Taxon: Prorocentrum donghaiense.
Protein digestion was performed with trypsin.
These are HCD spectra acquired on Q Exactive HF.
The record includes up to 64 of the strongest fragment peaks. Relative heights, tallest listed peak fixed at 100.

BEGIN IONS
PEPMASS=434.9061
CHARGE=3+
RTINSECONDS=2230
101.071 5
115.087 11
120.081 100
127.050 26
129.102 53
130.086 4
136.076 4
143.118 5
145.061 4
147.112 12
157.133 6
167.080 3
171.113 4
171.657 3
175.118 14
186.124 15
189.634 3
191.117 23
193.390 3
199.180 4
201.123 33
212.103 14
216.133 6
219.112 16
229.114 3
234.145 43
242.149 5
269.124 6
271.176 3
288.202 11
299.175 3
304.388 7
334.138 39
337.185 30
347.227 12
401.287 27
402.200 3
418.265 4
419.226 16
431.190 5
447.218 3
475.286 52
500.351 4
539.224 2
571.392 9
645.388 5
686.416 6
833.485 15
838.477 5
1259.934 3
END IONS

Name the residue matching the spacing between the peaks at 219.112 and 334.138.
The residue mass of aspartate (D) is 115.027, which matches the gap of 115.026.

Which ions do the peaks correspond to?
y1 147.11 | y2 234.15 | y3 347.23 | y4 418.27 | y5 475.29 | y7 645.39 | b2 219.11 | b3 334.14 | b4 447.22 | y1-18 129.10 | y1-17 130.09 | y2-18 216.13 | y4-17^2+ 201.12 | y9-18 838.48 | a2 191.12 | a4 419.23 | internal-GL-28 143.12 | internal-GL 171.11 | internal-PN 212.10 | internal-LGA 242.15 | internal-PNG 269.12 | imm. F 120.08

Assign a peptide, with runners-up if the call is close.
FADIPNGLGAISK
Assignment confidence: 99%

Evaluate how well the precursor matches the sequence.
The computed m/z is 434.9066; the error is therefore -1.1 ppm.

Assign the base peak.
Peak at m/z 120.081, assigned imm. F: the immonium ion of phenylalanine.

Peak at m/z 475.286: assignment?
The peak at m/z 475.286 is the ion y5, which here means the last 5 residues (GAISK), charge 1+.